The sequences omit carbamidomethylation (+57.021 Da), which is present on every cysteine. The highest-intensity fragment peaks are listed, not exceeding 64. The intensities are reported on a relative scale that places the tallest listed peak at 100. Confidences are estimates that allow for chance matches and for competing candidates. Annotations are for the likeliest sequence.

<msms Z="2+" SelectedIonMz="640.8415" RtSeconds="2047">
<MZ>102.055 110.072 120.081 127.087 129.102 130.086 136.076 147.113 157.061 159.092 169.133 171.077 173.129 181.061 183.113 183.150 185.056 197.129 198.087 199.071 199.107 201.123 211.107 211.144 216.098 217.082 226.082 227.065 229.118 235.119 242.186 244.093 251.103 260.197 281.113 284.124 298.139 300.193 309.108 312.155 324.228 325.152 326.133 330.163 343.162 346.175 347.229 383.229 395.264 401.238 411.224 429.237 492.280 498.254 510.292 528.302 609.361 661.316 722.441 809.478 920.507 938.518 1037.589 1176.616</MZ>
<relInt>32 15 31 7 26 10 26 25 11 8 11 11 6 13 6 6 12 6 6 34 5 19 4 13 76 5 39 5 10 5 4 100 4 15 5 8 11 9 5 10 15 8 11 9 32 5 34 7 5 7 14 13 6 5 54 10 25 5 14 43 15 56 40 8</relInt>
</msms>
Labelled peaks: 147.113 -> y1+, 260.197 -> y2+, 347.229 -> y3+, 510.292 -> y4+, 609.361 -> y5+, 722.441 -> y6+, 809.478 -> y7+, 938.518 -> y8+, 1037.589 -> y9+, 244.093 -> b2+, 343.162 -> b3+, 129.102 -> y1-H2O+, 130.086 -> y1-NH3+, 242.186 -> y2-H2O+, 492.280 -> y4-H2O+, 920.507 -> y8-H2O+, 226.082 -> b2-H2O+, 227.065 -> b2-NH3+, 325.152 -> b3-H2O+, 326.133 -> b3-NH3+, 216.098 -> a2+, 173.129 -> int SL-CO, 183.113 -> int SL-H2O, 199.071 -> int ES-H2O, 201.123 -> int SL, 211.107 -> int EV-H2O, 217.082 -> int ES, 229.118 -> int EV, 251.103 -> int YS, 300.193 -> int SLV, 429.237 -> int VESL, 102.055 -> immonium E, 136.076 -> immonium Y
Proposed sequence: NEVESLVYSLK (very high, 99%)
Mods: none; Molecular formula: C57H93N13O20; Monoisotopic mass: 1279.6660 Da; Bonds covered: 9 of 10; Neutral mass: 1279.668 Da

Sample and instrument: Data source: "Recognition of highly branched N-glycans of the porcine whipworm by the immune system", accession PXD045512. The sample is from Trichuris suis. Protein cleavage by trypsin. Measurements were performed with Q Exactive as the instrument.